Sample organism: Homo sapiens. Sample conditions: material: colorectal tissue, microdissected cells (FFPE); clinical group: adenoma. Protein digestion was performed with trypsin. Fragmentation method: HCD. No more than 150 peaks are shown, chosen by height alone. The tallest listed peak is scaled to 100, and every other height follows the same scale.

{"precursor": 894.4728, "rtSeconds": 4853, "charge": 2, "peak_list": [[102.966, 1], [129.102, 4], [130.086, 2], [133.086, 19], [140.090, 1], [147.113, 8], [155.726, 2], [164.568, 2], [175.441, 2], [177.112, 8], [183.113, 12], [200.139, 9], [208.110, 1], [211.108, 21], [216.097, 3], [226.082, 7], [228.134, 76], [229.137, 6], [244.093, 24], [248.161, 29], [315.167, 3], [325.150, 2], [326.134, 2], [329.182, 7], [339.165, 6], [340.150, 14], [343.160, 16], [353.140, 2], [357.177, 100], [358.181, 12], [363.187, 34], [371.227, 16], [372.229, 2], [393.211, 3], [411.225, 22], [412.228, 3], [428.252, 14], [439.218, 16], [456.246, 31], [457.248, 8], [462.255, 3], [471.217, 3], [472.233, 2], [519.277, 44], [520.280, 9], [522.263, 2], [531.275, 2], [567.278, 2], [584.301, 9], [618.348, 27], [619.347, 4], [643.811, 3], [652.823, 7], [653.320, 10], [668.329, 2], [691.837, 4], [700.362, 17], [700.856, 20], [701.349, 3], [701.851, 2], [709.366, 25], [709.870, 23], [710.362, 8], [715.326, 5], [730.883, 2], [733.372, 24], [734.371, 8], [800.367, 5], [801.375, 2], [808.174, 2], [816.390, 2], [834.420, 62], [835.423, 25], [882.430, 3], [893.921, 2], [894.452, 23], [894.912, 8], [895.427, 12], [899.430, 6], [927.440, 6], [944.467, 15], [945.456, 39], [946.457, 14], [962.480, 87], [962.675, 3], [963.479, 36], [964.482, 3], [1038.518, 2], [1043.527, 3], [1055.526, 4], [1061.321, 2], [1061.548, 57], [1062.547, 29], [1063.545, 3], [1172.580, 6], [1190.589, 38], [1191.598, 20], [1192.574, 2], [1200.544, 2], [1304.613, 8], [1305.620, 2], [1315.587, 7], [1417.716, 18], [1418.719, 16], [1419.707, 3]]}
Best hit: Q(+0.98)IKINEVQTDVGVDTK, very high
Mods: deamidation on Q1; Molecular formula: C76H130N20O29; Theoretical neutral mass: 1786.9313 Da; Share of listed intensity explained: 79%; Bonds covered: 13 of 15; Protein match: Twinfilin-1 (TWF1, Q12792); Protein positions: 156-171; Organism: Homo sapiens; Precursor neutral mass: 1786.931 Da; Residues whose order the peaks leave open: Q1-K3
What each peak is:
| m/z | ion |
|---|---|
| 357.177 | int(INE) |
| 962.480 | y9+ |
| 228.134 | int(IN) |
| 834.420 | y8+ |
| 1061.548 | y10+ |
| 519.277 | y5+ |
| 945.456 | y9-NH3+ |
| 1190.589 | y11+ |
| 963.479 | y9+ 13C |
| 363.187 | y3+ |
| 456.246 | int(INEV) |
| 1062.547 | y10+ 13C |
| 248.161 | y2+ |
| 618.348 | y6+ |
| 709.366 | y13++ |
| 835.423 | y8+ 13C |
| 244.093 | int(NE) |
| 733.372 | y7+ |
| 709.870 | y13++ 13C |
| 700.856 | y13-NH3++ |
| 1191.598 | y11+ 13C |
| 1417.716 | y13+ |
| 700.362 | y13-H2O++ |
| 1418.719 | y13+ 13C |
| 371.227 | b3+ |
| 343.160 | int(NEV) |
| 944.467 | y9-H2O+ |
| 946.457 | y9-NH3+ 13C |
| 358.181 | int(INE) 13C |
| 653.320 | y12++ 13C |
| 200.139 | int(IN-CO) |
| 520.280 | y5+ 13C |
| 147.113 | y1+ |
| 457.248 | int(INEV) 13C |
| 734.371 | y7+ 13C |
| 226.082 | int(NE-H2O) |
| 652.823 | y12++ |
| 329.182 | int(VQT) |
| 229.137 | int(IN) 13C |
| 339.165 | int(INE-H2O) |
| 1172.580 | y11-H2O+ |
| 129.102 | y1-H2O+ |
| 619.347 | y6+ 13C |
| 1043.527 | y10-H2O+ |
| 964.482 | y9+ 13C2 |
| 1063.545 | y10+ 13C2 |
| 643.811 | y12-H2O++ |
| 471.217 | int(NEVQ) |
| 462.255 | y4+ |
| 216.097 | int(NE-CO) |
| 325.150 | int(NEV-H2O) |
| 531.275 | y10++ |
| 372.229 | b3+ 13C |
| 130.086 | y1-NH3+ |